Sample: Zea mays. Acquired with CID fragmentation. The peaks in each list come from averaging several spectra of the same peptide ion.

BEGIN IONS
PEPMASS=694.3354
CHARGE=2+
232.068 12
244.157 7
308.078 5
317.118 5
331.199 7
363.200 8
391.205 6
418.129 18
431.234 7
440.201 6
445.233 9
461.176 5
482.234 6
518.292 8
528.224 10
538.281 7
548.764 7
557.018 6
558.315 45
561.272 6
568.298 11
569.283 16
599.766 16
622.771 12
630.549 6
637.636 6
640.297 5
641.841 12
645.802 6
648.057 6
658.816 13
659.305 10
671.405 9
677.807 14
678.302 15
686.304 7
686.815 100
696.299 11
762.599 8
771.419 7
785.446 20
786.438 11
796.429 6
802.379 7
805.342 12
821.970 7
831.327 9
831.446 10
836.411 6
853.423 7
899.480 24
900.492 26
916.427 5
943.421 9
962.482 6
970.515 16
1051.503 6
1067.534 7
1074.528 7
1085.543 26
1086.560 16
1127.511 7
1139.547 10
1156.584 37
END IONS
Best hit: AC(cam)ADANNILNSPK
Conf.: 99%
Mods: carbamidomethylation on C2
Formula: C56H94N18O21S
Theoretical neutral mass: 1386.6562 Da
Explained intensity: 41%
Backbone bonds with an ion: 11 of 12
Residues the ladder does not order: P12-K13
Interpreted peaks: 232.068: b2; 244.157: y2; 331.199: y3; 418.129: b4; 445.233: y4; 558.315: y5; 658.816: y12(2+); 671.405: y6; 785.446: y7; 786.438: y7 M+1; 899.480: y8; 900.492: y8 M+1; 943.421: b9; 970.515: y9; 1067.534: y10-18; 1085.543: y10; 1086.560: y10 M+1; 1139.547: y11-17; 1156.584: y11